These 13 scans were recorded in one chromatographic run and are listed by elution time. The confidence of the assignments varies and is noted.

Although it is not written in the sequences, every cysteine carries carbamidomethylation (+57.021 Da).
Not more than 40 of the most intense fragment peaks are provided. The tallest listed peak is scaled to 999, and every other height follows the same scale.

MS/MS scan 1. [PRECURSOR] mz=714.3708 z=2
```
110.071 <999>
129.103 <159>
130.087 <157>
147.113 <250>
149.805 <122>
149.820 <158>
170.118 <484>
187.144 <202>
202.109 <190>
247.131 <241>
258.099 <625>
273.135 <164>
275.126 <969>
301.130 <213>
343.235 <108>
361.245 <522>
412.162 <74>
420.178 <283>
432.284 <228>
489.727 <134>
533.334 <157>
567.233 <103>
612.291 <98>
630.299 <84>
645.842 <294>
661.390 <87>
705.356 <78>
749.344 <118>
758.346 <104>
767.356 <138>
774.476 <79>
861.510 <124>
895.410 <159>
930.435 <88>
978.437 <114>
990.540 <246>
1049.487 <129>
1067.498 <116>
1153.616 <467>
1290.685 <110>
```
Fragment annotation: [(147.113, "y1"), (361.245, "y2"), (432.284, "y3"), (533.334, "y4"), (661.390, "y5"), (774.476, "y6"), (861.510, "y7"), (990.540, "y8"), (1153.616, "y9"), (1290.685, "y10"), (645.842, "y10^2+"), (275.126, "b2"), (567.233, "b4"), (767.356, "b6"), (895.410, "b7"), (1067.498, "b9"), (129.103, "y1-18"), (130.087, "y1-17"), (343.235, "y2-18"), (420.178, "b3-18"), (749.344, "b6-18"), (978.437, "b8-18"), (489.727, "b8-18^2+"), (1049.487, "b9-18"), (247.131, "a2"), (705.356, "parent-18^2+"), (273.135, "int. HY-28"), (301.130, "int. HY"), (110.071, "imm(H)")]
Top candidate: HHYESLQTAK[hydroxyisobutyryl]K
Certainty: highly likely
Other candidates: none
Matched intensity: 76% | Protein match: Myc box-dependent-interacting protein 1 (Bin1, O08539)

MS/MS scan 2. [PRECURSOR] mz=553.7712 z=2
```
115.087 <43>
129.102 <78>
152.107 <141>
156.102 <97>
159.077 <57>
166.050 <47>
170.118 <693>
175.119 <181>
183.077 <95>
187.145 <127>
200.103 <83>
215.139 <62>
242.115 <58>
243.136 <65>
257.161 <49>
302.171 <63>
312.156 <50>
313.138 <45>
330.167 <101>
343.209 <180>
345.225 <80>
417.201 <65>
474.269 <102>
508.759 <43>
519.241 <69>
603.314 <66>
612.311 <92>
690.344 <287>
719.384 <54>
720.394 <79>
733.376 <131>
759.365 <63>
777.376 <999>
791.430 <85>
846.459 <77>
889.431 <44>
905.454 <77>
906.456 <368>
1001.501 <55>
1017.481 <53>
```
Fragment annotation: [(175.119, "y1"), (345.225, "y3"), (474.269, "y4"), (603.314, "y5"), (690.344, "y6"), (777.376, "y7"), (330.167, "b2"), (417.201, "b3"), (257.161, "y2-17"), (759.365, "y7-18"), (312.156, "b2-18"), (313.138, "b2-17"), (302.171, "a2")]
Top candidate: DK[hydroxyisobutyryl]SSEEAVR
Certainty: highly likely
Other candidates: none
Matched intensity: 41% | Protein match: Tubulin polymerization-promoting protein (Tppp, Q7TQD2)

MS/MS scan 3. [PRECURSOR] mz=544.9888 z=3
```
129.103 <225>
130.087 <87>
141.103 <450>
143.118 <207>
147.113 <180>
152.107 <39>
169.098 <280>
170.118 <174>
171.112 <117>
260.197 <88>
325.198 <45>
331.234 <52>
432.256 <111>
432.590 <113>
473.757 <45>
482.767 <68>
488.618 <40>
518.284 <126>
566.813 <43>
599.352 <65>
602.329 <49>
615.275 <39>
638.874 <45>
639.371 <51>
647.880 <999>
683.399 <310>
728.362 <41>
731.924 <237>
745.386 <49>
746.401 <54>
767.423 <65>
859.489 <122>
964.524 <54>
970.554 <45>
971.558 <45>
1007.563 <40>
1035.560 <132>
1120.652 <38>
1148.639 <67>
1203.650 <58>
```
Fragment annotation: [(147.113, "y1"), (260.197, "y2"), (331.234, "y3"), (970.554, "y9"), (599.352, "y11^2+"), (647.880, "y12^2+"), (683.399, "y13^2+"), (731.924, "y14^2+"), (171.112, "b2"), (129.103, "y1-18"), (130.087, "y1-17"), (638.874, "y12-18^2+"), (639.371, "y12-17^2+"), (143.118, "a2"), (141.103, "int. AP-28"), (169.098, "int. AP"), (325.198, "int. PAR"), (971.558, "y9 iso1")]
Top candidate: VAPAPARPSGPSK[hydroxyisobutyryl]ALK
Certainty: more likely than not
Other candidates: none

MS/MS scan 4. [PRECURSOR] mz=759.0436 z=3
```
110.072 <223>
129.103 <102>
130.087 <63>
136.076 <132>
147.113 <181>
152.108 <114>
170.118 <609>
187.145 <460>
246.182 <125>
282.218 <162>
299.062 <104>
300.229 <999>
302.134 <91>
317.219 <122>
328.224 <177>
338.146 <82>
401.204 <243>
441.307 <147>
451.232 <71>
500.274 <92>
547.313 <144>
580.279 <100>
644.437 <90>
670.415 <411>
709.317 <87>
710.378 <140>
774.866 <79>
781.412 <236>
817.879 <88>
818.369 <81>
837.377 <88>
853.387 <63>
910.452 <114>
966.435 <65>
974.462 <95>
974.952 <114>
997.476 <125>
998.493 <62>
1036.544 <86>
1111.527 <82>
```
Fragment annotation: [(147.113, "y1"), (246.182, "y2"), (317.219, "y3"), (547.313, "y5"), (710.378, "y6"), (781.412, "y7"), (910.452, "y8"), (997.476, "y9"), (1111.527, "y10"), (817.879, "y14^2+"), (853.387, "y15^2+"), (974.462, "y17^2+"), (328.224, "b2"), (441.307, "b3"), (1036.544, "b8"), (129.103, "y1-18"), (130.087, "y1-17"), (774.866, "b13-17^2+"), (187.145, "a1"), (300.229, "a2"), (302.134, "int. TEA"), (338.146, "int. EAH"), (401.204, "int. TEAV"), (451.232, "int. LEAH"), (110.072, "imm(H)"), (136.076, "imm(Y)")]
Top candidate: K[hydroxyisobutyryl]LLEAHEEQNSEAYTEAVK
Certainty: highly likely
Other candidates: none
Matched intensity: 67% | Protein match: Beta-soluble NSF attachment protein (Napb, P28663)

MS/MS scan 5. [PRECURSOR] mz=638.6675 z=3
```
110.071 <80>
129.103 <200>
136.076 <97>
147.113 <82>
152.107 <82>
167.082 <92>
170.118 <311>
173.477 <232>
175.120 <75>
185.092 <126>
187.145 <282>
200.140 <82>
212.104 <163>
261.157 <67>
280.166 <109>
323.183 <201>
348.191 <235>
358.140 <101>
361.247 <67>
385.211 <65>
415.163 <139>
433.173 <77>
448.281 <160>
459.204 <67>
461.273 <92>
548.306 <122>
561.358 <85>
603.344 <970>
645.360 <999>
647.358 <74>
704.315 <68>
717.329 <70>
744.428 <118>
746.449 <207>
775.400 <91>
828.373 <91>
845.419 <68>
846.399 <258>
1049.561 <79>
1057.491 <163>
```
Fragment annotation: [(147.113, "y1"), (261.157, "y2"), (348.191, "y3"), (461.273, "y4"), (548.306, "y5"), (645.360, "y6"), (323.183, "y6^2+"), (744.428, "y7"), (846.399, "b8"), (1057.491, "b10"), (129.103, "y1-18"), (212.104, "b3-18"), (828.373, "b8-18"), (775.400, "b15-17^2+"), (385.211, "int. PSIS")]
Top candidate: AASGTK[hydroxyisobutyryl]EDPNLVPSISNK
Certainty: more likely than not
Other candidates: none

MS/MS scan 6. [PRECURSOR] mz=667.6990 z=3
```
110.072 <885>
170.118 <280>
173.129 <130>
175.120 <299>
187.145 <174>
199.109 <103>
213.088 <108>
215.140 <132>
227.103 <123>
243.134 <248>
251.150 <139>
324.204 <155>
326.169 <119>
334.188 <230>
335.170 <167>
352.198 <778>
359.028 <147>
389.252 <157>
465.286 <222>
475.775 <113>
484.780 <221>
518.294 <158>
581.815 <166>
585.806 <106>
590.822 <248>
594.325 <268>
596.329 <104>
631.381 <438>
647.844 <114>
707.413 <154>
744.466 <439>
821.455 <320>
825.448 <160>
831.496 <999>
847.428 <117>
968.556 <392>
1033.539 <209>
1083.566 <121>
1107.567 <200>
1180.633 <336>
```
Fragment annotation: [(175.120, "y1"), (389.252, "y3"), (518.294, "y4"), (631.381, "y5"), (744.466, "y6"), (831.496, "y7"), (968.556, "y8"), (484.780, "y8^2+"), (1083.566, "y9"), (1180.633, "y10"), (590.822, "y10^2+"), (647.844, "y11^2+"), (825.448, "y14^2+"), (352.198, "b2"), (465.286, "b3"), (594.325, "b4"), (707.413, "b5"), (821.455, "b6"), (1033.539, "b8"), (585.806, "b9^2+"), (475.775, "y8-18^2+"), (581.815, "y10-18^2+"), (334.188, "b2-18"), (335.170, "b2-17"), (187.145, "a1"), (324.204, "a2"), (213.088, "int. PD"), (215.140, "int. TL"), (243.134, "int. LE"), (251.150, "int. HL"), (110.072, "imm(H)")]
Top candidate: K[hydroxyisobutyryl]HLEINPDHSIIETLR
Certainty: highly likely
Other candidates: none
Matched intensity: 87% | Protein match: Heat shock protein HSP 90-alpha (Hsp90aa1, P07901)

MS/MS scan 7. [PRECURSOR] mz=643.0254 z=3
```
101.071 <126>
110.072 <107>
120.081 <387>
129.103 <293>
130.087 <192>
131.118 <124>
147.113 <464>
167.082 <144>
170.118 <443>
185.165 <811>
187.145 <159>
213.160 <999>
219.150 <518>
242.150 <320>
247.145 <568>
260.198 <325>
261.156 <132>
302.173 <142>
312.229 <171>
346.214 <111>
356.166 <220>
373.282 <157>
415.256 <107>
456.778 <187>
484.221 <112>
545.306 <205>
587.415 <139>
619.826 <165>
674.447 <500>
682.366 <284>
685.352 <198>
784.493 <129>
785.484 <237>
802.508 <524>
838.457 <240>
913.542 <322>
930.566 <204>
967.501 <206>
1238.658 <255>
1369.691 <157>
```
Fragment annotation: [(147.113, "y1"), (261.156, "y2"), (545.306, "y6"), (682.366, "y7"), (838.457, "y9"), (967.501, "y10"), (1238.658, "y12"), (619.826, "y12^2+"), (1369.691, "y13"), (685.352, "y13^2+"), (213.160, "b2"), (312.229, "b3"), (129.103, "y1-18"), (130.087, "y1-17"), (185.165, "a2"), (219.150, "int. VF-28"), (247.145, "int. VF"), (346.214, "int. VFV"), (110.072, "imm(H)"), (120.081, "imm(F)")]
Top candidate: VLVFVMGK[hydroxyisobutyryl]EGVHGGGLNK
Certainty: highly likely
Other candidates: none
Matched intensity: 58% | Protein match: Profilin-2 (Pfn2, Q9JJV2)

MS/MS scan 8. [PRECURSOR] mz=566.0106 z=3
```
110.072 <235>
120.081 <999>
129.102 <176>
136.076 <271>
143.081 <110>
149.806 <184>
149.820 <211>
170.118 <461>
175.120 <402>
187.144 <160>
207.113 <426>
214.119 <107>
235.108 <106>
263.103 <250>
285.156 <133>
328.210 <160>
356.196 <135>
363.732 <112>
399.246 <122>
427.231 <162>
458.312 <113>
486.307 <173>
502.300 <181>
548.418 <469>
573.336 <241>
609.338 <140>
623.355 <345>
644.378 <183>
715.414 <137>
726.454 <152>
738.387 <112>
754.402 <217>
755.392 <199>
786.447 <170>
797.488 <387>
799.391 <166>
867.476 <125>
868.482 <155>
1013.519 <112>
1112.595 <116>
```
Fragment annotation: [(502.300, "y6"), (573.336, "y7"), (644.378, "y8"), (715.414, "y9"), (786.447, "y10"), (328.210, "b6^2+"), (726.454, "b7"), (363.732, "b7^2+"), (797.488, "b8"), (399.246, "b8^2+"), (129.102, "y1-18"), (214.119, "int. AAA"), (285.156, "int. AAAA")]
Top candidate: KAAVAK[hydroxyisobutyryl]AAIAAAAAAAAAK
Certainty: less likely
Other candidates: K[hydroxyisobutyryl]AAVAKAAIAAAAAAAAAK (less likely)

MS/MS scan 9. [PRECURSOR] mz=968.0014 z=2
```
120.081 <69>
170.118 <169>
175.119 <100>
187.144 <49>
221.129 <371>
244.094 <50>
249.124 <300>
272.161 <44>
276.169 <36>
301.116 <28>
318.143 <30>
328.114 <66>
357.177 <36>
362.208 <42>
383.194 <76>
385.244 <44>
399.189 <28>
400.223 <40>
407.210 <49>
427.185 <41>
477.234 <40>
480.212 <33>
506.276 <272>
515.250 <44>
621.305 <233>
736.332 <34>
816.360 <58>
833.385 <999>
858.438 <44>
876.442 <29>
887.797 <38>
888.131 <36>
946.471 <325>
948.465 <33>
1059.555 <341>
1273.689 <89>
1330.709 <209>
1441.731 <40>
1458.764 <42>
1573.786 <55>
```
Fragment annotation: [(175.119, "y1"), (276.169, "y2"), (407.210, "y3"), (506.276, "y4"), (621.305, "y5"), (736.332, "y6"), (833.385, "y7"), (946.471, "y8"), (1059.555, "y9"), (1273.689, "y10"), (1330.709, "y11"), (1458.764, "y12"), (1573.786, "y13"), (249.124, "b2"), (362.208, "b3"), (477.234, "b4"), (876.442, "b7"), (816.360, "y7-17"), (1441.731, "y12-17"), (858.438, "b7-18"), (221.129, "a2"), (244.094, "int. DQ"), (272.161, "int. GK[hydroxyisobutyryl]"), (301.116, "int. DQG"), (328.114, "int. PDD"), (357.177, "int. IDQ"), (385.244, "int. GK[hydroxyisobutyryl]L"), (400.223, "int. QGK[hydroxyisobutyryl]"), (427.185, "int. PDDV"), (515.250, "int. DQGK[hydroxyisobutyryl]"), (120.081, "imm(F)")]
Top candidate: TFIDQGK[hydroxyisobutyryl]LIPDDVMTR
Certainty: highly likely
Other candidates: none
Matched intensity: 89% | Protein match: GTP:AMP phosphotransferase AK3, mitochondrial (Ak3, Q9WTP7)

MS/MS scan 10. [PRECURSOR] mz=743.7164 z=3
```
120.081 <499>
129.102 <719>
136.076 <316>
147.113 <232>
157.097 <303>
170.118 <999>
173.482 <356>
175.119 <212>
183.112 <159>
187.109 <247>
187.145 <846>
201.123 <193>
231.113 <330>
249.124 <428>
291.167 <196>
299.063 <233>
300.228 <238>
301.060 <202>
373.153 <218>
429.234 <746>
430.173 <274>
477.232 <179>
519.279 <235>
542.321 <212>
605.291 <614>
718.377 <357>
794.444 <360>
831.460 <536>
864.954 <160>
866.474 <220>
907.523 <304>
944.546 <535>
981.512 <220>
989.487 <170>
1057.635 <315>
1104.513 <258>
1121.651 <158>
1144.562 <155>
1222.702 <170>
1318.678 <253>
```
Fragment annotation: [(147.113, "y1"), (519.279, "y5"), (794.444, "y7"), (907.523, "y8"), (1121.651, "y9"), (1222.702, "y10"), (129.102, "y1-18"), (373.153, "b3-18"), (430.173, "b4-18"), (249.124, "a2"), (120.081, "imm(F)")]
Top candidate: EFNGLGDCLTK[hydroxyisobutyryl]IFKSDGLK with an M+1 precursor
Certainty: about even
Other candidates: none

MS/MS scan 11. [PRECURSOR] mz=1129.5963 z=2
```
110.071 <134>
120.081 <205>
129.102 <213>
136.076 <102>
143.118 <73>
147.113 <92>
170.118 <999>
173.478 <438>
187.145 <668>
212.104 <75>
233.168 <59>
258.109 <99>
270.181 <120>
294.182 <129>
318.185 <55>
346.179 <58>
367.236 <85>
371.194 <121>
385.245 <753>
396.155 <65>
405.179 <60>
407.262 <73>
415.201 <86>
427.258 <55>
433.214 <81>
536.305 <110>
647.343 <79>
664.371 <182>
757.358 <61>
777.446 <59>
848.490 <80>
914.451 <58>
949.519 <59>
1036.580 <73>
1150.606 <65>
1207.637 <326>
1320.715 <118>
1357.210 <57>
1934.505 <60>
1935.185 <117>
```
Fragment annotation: [(147.113, "y1"), (294.182, "y2"), (407.262, "y3"), (536.305, "y4"), (664.371, "y5"), (777.446, "y6"), (848.490, "y7"), (949.519, "y8"), (1036.580, "y9"), (1150.606, "y10"), (1207.637, "y11"), (1320.715, "y12"), (129.102, "y1-18"), (647.343, "y5-17"), (143.118, "a2"), (371.194, "int. IQE"), (120.081, "imm(F)")]
Top candidate: GLK[Lactyl]M[Oxidation]AVTFIGNSTAIQELFK with an M+2 precursor
Certainty: highly likely
Other candidates: none
Matched intensity: 32% | Protein match: Tubulin beta-5 chain (Tubb5, P99024)

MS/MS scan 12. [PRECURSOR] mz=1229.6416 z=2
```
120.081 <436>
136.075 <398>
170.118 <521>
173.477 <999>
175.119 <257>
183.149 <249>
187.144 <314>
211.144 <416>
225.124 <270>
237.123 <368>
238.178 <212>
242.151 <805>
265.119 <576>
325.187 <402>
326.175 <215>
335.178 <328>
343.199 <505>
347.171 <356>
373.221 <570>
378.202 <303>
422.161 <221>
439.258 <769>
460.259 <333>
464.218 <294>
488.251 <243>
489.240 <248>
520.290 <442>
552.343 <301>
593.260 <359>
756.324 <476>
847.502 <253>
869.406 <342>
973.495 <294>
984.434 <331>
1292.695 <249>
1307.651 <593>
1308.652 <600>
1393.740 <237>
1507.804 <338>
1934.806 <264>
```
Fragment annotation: [(335.178, "y3"), (464.218, "y4"), (593.260, "y5"), (756.324, "y6"), (869.406, "y7"), (984.434, "y8"), (1307.651, "y11"), (242.151, "b2"), (343.199, "b3"), (225.124, "b2-17"), (325.187, "b3-18"), (326.175, "b3-17"), (488.251, "b4-18"), (489.240, "b4-17"), (378.202, "int. TYL"), (439.258, "int. PIID"), (552.343, "int. PIIDL"), (136.075, "imm(Y)"), (1308.652, "y11 iso1")]
Top candidate: IQTYLESTK[hydroxyisobutyryl]PIIDLYEEMGK with an M+1 precursor
Certainty: about even
Other candidates: none

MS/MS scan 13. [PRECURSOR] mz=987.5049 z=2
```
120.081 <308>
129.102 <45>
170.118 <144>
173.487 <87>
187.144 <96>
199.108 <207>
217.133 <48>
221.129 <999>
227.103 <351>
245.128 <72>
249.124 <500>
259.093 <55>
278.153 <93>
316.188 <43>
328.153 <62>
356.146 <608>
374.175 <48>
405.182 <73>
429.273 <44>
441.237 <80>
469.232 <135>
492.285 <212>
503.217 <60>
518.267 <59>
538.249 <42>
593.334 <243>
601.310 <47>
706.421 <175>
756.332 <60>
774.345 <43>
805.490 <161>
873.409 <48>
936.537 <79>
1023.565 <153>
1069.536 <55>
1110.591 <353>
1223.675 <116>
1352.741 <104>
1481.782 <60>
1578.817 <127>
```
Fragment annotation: [(278.153, "y2"), (492.285, "y3"), (593.334, "y4"), (706.421, "y5"), (805.490, "y6"), (936.537, "y7"), (1023.565, "y8"), (1110.591, "y9"), (1223.675, "y10"), (1352.741, "y11"), (1481.782, "y12"), (1578.817, "y13"), (249.124, "b2"), (129.102, "y1-18"), (221.129, "a2"), (199.108, "int. PE-28"), (217.133, "int. FP-28"), (227.103, "int. PE"), (245.128, "int. FP"), (259.093, "int. EE"), (316.188, "int. TK[hydroxyisobutyryl]"), (356.146, "int. PEE"), (374.175, "int. FPE"), (405.182, "int. SSMV"), (429.273, "int. LTK[hydroxyisobutyryl]"), (469.232, "int. PEEI"), (503.217, "int. FPEE"), (120.081, "imm(F)")]
Top candidate: TFFPEEISSMVLTK[hydroxyisobutyryl]MK
Certainty: highly likely
Other candidates: none
Matched intensity: 87%

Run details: The sample material stems from Mus musculus. The study examines how lactate accumulating during the ischemia stage of ischemic stroke affects brain injury through protein lysine lactylation. Label-free proteome and lactylproteome profiling compared mouse ischemic cortex from sham mice, mice after 6 h ischemia, and mice after 1.5 h ischemia plus 24 h reperfusion, with three replicates per group. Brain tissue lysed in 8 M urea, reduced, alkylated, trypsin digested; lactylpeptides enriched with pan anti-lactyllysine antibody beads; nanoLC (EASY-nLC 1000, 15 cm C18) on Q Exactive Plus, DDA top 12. Protease used: trypsin. Run on Q Exactive Plus, fragmented with HCD.